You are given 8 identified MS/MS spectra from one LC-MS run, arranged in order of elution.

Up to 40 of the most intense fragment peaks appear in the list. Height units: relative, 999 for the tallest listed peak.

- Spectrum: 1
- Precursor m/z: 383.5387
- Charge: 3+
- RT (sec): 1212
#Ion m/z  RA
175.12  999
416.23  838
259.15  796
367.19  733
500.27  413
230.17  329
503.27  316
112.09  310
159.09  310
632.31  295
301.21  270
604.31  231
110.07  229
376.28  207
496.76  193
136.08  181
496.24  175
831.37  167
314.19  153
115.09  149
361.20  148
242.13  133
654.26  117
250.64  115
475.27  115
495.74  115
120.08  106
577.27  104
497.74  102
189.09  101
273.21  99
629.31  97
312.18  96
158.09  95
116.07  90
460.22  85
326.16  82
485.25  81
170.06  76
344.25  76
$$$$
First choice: (tmt)-ADSEWRR
Chance of being right: 99%
Peak labels:
y(1)	175.12
y(3)²⁺	259.15
y(5)²⁺	367.19
b(1)	301.21
b(2)	416.23
b(3)	503.27
b(4)	632.31
y(1)-NH3	158.09
y(2)-NH3	314.19
y(3)-NH3	500.27
y(3)-NH3²⁺	250.64
y(4)-NH3	629.31
y(6)-NH3	831.37
b(3)-H2O	485.25
a(1)	273.21
a(3)	475.27
a(4)	604.31
R-NH3 immonium	112.09
W immonium	159.09
tag ion	230.17

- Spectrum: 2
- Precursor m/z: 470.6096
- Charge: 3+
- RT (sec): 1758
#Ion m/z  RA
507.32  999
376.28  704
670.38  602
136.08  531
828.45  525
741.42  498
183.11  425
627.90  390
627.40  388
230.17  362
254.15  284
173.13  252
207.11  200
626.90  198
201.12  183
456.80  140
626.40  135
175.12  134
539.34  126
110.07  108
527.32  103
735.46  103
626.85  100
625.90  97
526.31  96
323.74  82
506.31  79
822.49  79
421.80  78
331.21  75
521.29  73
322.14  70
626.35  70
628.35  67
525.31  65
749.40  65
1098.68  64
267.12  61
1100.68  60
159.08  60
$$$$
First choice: (tmt)-GAYLDK(tmt)ER
Chance of being right: 90%
Peak labels:
y(1)	175.12
y(3)²⁺	331.21
b(3)	521.29
b(5)	749.40
Y immonium	136.08
tag ion	230.17

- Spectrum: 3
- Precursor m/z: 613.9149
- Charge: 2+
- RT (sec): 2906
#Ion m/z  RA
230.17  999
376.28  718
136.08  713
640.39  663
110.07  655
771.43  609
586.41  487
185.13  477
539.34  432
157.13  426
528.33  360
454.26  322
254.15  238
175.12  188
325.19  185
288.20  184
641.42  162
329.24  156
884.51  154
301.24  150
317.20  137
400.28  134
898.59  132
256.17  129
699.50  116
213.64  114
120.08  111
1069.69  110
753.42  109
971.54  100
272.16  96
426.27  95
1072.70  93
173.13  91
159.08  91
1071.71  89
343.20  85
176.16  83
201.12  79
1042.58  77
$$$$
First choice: (tmt)-VAQLPLK(tmt)
Chance of being right: 99%
Peak labels:
y(1)	376.28
y(3)	586.41
y(4)	699.50
y(6)	898.59
b(1)	329.24
b(2)	400.28
b(3)	528.33
b(4)	641.42
a(1)	301.24
tag ion	230.17

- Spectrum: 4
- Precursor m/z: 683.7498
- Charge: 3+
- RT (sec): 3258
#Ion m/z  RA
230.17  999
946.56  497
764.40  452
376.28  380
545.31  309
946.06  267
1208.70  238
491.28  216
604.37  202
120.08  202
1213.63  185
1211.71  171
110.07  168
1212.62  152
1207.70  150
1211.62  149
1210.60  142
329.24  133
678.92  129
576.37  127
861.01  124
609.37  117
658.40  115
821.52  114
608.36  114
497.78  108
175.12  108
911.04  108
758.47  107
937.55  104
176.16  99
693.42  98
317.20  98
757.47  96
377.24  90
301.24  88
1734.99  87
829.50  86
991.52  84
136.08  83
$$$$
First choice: (tmt)-VVGAQSLK(tmt)DMVSK(tmt)
Chance of being right: 90%
Peak labels:
y(1)	376.28
y(4)	693.42
y(12)²⁺	861.01
b(1)	329.24
b(9)²⁺	678.92
a(1)	301.24
tag ion	230.17

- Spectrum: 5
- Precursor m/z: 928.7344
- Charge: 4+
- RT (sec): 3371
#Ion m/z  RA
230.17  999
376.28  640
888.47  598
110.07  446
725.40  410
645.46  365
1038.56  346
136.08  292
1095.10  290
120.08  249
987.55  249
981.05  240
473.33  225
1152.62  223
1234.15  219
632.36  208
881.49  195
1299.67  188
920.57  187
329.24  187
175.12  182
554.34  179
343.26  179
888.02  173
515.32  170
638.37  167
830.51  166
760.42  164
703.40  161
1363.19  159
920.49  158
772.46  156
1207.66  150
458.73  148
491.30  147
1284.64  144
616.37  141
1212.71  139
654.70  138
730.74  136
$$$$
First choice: (tmt)-VWTSGQVEEYDLDADDINSRVEMK(tmt)PK(tmt)
Chance of being right: 99%
Peak labels:
y(1)	376.28
y(2)	473.33
y(10)²⁺	830.51
y(11)²⁺	888.02
y(13)²⁺	981.05
y(14)²⁺	1038.56
y(15)²⁺	1095.10
y(16)²⁺	1152.62
y(17)²⁺	1234.15
y(19)²⁺	1363.19
b(1)	329.24
b(2)	515.32
b(3)	616.37
b(4)	703.40
b(5)	760.42
b(6)	888.47
b(7)	987.55
Y immonium	136.08
tag ion	230.17

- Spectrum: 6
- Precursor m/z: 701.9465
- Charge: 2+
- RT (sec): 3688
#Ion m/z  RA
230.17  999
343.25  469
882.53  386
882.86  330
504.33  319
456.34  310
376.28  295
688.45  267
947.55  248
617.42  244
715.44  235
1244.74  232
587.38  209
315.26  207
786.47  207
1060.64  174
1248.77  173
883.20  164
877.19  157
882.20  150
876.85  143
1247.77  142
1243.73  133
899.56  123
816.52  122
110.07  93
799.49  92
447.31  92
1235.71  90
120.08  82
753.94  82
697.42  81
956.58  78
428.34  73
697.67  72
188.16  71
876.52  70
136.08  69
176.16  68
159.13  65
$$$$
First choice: (tmt)-LIMQALGAK(tmt)
Chance of being right: 99%
Peak labels:
y(1)	376.28
y(2)	447.31
y(3)	504.33
y(4)	617.42
y(5)	688.45
y(6)	816.52
y(7)	947.55
y(8)	1060.64
b(1)	343.25
b(2)	456.34
b(3)	587.38
b(4)	715.44
b(5)	786.47
b(6)	899.56
b(7)	956.58
y(6)-NH3	799.49
b(4)-H2O	697.42
b(6)-NH3	882.53
a(1)	315.26
a(2)	428.34
tag ion	230.17

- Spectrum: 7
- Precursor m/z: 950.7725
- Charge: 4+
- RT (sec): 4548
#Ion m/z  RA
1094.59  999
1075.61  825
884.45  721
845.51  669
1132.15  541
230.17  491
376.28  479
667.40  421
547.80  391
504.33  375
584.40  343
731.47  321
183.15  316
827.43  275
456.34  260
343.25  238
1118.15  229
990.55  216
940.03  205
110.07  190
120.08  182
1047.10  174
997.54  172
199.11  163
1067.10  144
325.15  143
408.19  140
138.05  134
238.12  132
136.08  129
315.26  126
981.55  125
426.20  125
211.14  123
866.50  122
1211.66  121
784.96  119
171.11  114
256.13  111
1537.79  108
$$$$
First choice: (tmt)-IIQFNPGPDK(tmt)YFTLGLPTGSTPLGC(cam)YQK(tmt)
Chance of being right: 99%
Peak labels:
y(1)	376.28
y(2)	504.33
y(3)	667.40
y(4)	827.43
y(5)	884.45
y(6)	997.54
y(7)	1094.59
y(7)²⁺	547.80
y(12)	1537.79
b(1)	343.25
b(2)	456.34
b(3)	584.40
b(4)	731.47
b(5)	845.51
b(9)	1211.66
b(10)²⁺	784.96
b(11)²⁺	866.50
b(12)²⁺	940.03
b(13)²⁺	990.55
b(14)²⁺	1047.10
b(15)²⁺	1075.61
b(16)²⁺	1132.15
b(13)-H2O²⁺	981.55
b(15)-NH3²⁺	1067.10
a(1)	315.26
internal LG	171.11
internal LP-CO	183.15
internal PT	199.11
internal LP	211.14
internal PTG-H2O	238.12
internal PTG	256.13
F immonium	120.08
Y immonium	136.08
tag ion	230.17

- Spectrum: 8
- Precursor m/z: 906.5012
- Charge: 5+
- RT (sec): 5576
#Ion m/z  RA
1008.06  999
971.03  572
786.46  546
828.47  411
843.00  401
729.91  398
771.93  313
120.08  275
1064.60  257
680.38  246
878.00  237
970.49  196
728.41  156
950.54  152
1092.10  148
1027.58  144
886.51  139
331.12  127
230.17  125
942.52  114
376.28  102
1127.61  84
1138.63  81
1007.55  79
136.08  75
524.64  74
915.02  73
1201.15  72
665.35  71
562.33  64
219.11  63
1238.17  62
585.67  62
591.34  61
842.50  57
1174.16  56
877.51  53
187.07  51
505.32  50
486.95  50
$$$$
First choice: (tmt)-EAALK(tmt)ESGDVLLSGADIFAELGEVISGAK(tmt)PAHC(cam)EK(tmt)
Chance of being right: 99%
Peak labels:
y(1)	376.28
y(2)	505.32
y(3)	665.35
y(6)	970.49
y(9)²⁺	728.41
y(10)²⁺	771.93
y(11)²⁺	828.47
y(12)²⁺	878.00
y(12)³⁺	585.67
y(13)²⁺	942.52
y(14)²⁺	971.03
y(15)²⁺	1027.58
y(16)²⁺	1092.10
y(17)²⁺	1127.61
y(18)²⁺	1201.15
b(9)²⁺	680.38
b(10)²⁺	729.91
b(11)²⁺	786.46
b(12)²⁺	843.00
b(13)²⁺	886.51
b(14)²⁺	915.02
b(15)²⁺	950.54
b(16)²⁺	1008.06
b(17)²⁺	1064.60
b(20)²⁺	1238.17
b(13)-H2O²⁺	877.51
internal AD	187.07
internal FA	219.11
internal SGAD	331.12
F immonium	120.08
tag ion	230.17

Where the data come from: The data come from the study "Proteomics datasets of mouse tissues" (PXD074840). Material from Mus musculus was analysed. Experimental condition: strain: C57BL/6N; sex: male and female mixed in TMT set. Proteins were subjected to digestion with trypsin. Acquisition details: instrument Orbitrap Exploris 240, fragmentation HCD.